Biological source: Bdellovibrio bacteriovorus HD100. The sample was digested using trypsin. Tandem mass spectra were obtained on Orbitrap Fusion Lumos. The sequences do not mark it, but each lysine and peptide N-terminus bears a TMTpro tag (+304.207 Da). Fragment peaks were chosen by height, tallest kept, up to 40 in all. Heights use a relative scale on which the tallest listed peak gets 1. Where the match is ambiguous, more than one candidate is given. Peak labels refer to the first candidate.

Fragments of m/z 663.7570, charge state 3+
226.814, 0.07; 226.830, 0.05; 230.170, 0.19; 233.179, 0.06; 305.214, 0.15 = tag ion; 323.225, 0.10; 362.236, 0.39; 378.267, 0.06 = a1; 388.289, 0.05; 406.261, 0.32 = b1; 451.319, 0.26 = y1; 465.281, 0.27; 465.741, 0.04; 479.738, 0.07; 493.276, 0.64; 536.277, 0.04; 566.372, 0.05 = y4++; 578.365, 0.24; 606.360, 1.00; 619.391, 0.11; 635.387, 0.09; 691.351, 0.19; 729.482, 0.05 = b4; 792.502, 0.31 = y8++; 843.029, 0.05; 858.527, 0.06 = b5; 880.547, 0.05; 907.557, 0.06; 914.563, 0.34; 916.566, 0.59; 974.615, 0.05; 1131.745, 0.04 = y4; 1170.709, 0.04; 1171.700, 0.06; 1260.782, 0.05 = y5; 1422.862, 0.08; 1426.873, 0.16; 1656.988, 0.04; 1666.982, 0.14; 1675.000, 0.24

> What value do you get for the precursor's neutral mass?
1988.249 Da. Working: subtract the proton mass 1.00728 from the m/z, then multiply by 3.

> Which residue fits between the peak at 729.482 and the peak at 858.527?
The residue mass of glutamate (E) is 129.043, which matches the gap of 129.045.

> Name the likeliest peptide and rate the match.
TPLLETFKK (prob. 99%)

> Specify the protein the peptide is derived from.
Cell division protein FtsZ (ftsZ, Q6MIG9), residues 177 to 185.

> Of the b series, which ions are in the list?
b1, b4 and b5.

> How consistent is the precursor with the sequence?
By calculation the m/z is 663.7570, which means an error of 0.0 ppm.

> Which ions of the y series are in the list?
y1, y4, y5 and y8.